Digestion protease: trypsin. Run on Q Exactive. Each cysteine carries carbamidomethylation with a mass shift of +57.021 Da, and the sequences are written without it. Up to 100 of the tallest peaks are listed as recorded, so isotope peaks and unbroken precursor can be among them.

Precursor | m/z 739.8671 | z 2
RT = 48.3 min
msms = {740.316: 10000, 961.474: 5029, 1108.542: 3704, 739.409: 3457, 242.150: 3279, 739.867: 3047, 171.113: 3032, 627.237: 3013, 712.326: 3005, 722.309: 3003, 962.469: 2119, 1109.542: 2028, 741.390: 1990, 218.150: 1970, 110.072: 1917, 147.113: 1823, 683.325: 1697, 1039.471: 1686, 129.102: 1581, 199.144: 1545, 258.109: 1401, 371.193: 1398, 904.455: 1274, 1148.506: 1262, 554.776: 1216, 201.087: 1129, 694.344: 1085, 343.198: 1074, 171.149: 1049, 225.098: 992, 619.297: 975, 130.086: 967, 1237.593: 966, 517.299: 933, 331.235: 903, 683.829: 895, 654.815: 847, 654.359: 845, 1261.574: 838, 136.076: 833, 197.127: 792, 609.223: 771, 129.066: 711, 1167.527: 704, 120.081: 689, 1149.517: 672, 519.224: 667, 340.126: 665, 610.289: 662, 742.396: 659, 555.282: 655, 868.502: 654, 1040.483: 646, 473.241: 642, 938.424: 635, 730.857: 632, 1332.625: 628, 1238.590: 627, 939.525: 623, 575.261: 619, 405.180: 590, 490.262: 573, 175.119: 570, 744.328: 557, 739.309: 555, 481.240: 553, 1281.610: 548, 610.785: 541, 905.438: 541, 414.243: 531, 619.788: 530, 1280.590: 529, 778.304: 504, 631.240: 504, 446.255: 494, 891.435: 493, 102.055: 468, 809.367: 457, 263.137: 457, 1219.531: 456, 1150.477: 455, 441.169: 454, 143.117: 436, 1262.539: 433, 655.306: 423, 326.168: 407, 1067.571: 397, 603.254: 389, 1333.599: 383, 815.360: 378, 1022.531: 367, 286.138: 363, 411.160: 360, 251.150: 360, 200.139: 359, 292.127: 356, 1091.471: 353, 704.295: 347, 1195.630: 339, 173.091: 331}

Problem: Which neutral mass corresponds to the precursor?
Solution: Take the m/z, subtract 1.00728, multiply what remains by 2, and you get 1477.720 Da.

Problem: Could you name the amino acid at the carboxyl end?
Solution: Lysine (K).

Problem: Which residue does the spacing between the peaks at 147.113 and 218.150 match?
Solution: The separation is 71.037, consistent with alanine (A) at residue mass 71.037.

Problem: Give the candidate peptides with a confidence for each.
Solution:
1) LGAEFGYSHGEIAK - 99%

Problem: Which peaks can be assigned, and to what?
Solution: 102.055 immonium E, 110.072 immonium H, 120.081 immonium F, 129.066 int(GA), 129.102 y1-H2O, 130.086 y1-NH3, 136.076 immonium Y, 143.117 a2, 147.113 y1, 171.113 b2, 173.091 int(AE-CO), 200.139 y2-H2O, 201.087 int(AE), 218.150 y2, 225.098 int(SH), 242.150 b3, 258.109 int(GAE), 331.235 y3, 343.198 a4, 371.193 b4, 405.180 int(GAEF), 411.160 int(SHGE), 481.240 y9++, 517.299 y5, 554.776 y10++, 555.282 y10++ 13C, 610.289 y11-H2O++, 619.297 y11++, 654.359 y6, 654.815 y12++, 683.325 y13++, 683.829 y13++ 13C, 730.857 p-H2O++, 739.867 p++, 904.455 y8, 961.474 y9, 962.469 y9 13C, 1108.542 y10, 1109.542 y10 13C, 1148.506 b11, 1149.517 b11 13C, 1237.593 y11, 1238.590 y11 13C, 1261.574 b12, 1332.625 b13

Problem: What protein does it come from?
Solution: ParB/RepB/Spo0J family partition protein (EHO51_14555, A0A3G8M9H1, Methylocystis rosea), residues 143 to 156.

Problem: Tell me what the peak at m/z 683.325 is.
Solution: The ion y13++ accounts for m/z 683.325: the last 13 residues (GAEFGYSHGEIAK), charge 2+.

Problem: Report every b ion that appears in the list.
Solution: b2, b3, b4, b11, b12 and b13.